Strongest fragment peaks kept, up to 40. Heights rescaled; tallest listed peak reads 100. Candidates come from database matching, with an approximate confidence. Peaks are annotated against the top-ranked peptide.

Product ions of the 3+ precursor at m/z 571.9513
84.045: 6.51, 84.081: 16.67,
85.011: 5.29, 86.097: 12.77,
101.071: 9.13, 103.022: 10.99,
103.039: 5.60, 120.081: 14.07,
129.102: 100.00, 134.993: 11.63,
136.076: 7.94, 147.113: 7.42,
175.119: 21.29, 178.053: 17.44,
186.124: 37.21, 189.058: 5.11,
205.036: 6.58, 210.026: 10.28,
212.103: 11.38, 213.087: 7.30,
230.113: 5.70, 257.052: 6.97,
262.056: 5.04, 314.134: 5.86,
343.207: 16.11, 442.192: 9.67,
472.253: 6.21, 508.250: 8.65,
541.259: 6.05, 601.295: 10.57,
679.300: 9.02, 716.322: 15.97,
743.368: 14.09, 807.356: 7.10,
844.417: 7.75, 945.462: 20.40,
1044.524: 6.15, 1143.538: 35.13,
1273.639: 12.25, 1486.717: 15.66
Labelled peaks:
175.119	y1
343.207	y3
472.253	y4
601.295	y5
716.322	y6
844.417	y7
945.462	y8
1044.524	y9
1273.639	y11
743.368	y13^2+
212.103	b2-17
314.134	int PDT
442.192	int PDTQ
541.259	int PDTQV
84.045	imm. E-18
84.081	imm. K-17
101.071	imm. Q
Call: [+43.0058]-GKPDTQVTKDEEPAR (high, 85%)
Precursor mass error: -0.5 ppm
Matched intensity: 36%
Cleavages seen: 10 of 14
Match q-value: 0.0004
Source protein: Acetyl-CoA acetyltransferase (ERG10, P41338)
Taxon: Saccharomyces cerevisiae
Neutral mass: 1712.832 Da
Residues whose order the peaks leave open: G1-K2, P3-D4, T5-Q6, P13-A14

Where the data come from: The study's record names Chlamydomonas reinhardtii and Saccharomyces cerevisiae. Conditions of this sample: material: cell lysate; medium: full medium with 2% glucose; extract: GFP-Trap co-immunoprecipitation, on-bead tryptic digest. Protease for the digest: trypsin. These spectra were measured on Q Exactive HF. Note that fragments of known charge are reported as if singly charged.